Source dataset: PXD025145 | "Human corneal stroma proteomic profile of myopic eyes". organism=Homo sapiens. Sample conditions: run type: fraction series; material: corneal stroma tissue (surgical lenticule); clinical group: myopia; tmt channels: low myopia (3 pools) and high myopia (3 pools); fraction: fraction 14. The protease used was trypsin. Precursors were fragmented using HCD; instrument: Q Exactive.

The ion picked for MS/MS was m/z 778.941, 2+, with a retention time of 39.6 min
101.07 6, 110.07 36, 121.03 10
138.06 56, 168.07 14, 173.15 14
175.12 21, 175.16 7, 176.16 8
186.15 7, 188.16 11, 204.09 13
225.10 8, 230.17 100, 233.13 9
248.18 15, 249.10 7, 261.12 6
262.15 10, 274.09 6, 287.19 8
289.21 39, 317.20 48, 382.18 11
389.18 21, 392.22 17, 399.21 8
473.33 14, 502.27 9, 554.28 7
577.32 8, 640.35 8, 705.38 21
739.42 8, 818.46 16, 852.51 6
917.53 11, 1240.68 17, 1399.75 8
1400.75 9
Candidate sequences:
1) [TMT6plex]-SPYQLVLQHSR (confidence 99%)
Theoretical neutral mass: 1555.8674 Da
Intensity explained: 65%
Backbone bonds with an ion: 8 of 10
From protein: Transforming growth factor-beta-induced protein ig-h3 (TGFBI, Q15582)
Position in protein: 28-38
Species: Homo sapiens
Ion assignments:
ion	m/z
y1	175.12
y2	262.15
y3	399.21
y5	640.35
y6	739.42
y7	852.51
y10	1240.68
b1	317.20
b3	577.32
b4	705.38
b5	818.46
b6	917.53
y3-NH3	382.18
a1	289.21
internal HS	225.10
internal PY-CO	233.13
internal PY	261.12
internal PYQ	389.18
internal PYQL	502.27
Q immonium	101.07
H immonium	110.07
tag ion	230.17